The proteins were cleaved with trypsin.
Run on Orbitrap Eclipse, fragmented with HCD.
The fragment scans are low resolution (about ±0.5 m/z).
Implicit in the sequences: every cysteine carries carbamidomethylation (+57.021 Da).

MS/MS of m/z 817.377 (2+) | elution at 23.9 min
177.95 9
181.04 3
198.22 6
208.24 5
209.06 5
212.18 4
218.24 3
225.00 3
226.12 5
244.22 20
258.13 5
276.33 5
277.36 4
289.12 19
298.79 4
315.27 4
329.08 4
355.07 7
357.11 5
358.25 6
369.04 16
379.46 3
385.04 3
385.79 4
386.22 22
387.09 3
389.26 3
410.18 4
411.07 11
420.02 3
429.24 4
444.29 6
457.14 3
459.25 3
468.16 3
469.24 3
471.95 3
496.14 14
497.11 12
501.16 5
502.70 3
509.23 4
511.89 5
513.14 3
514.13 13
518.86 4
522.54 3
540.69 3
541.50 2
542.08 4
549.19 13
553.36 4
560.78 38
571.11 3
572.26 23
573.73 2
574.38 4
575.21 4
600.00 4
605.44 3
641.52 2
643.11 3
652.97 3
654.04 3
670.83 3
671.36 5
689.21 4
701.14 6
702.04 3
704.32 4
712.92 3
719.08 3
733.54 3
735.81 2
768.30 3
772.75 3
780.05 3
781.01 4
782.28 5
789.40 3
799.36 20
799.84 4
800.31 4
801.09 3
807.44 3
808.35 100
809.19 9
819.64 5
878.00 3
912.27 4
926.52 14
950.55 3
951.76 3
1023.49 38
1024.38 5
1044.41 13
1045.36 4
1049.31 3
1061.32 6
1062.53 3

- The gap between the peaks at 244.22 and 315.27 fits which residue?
  The separation is 71.05, consistent with alanine (A) at residue mass 71.04.

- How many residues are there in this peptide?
  Number of residues: 14.

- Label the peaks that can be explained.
  198.22 a2, 209.06 b2-NH3, 244.22 y2, 315.27 y3, 358.25 a3, 369.04 b3-NH3, 386.22 b3, 387.09 b3 13C, 496.14 b4-H2O, 514.13 b4, 560.78 y10 2+, 572.26 y5, 808.35 p-H2O 2+, 926.52 y8, 1023.49 y9, 1024.38 y9 13C, 1044.41 b9-H2O

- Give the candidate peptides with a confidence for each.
  QPCQPPPQEPCAPK
ID confidence: confident, 99%
Other contenders: none

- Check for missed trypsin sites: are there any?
  It has none.

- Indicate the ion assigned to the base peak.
  The ion p-H2O 2+ gives the peak at m/z 808.35; it corresponds to the whole peptide after loss of water.

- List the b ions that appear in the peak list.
  b3 and b4.

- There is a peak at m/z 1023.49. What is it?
  The annotation at m/z 1023.49 is y9, which stands for the last 9 residues (PPQEPCAPK), charge 1+.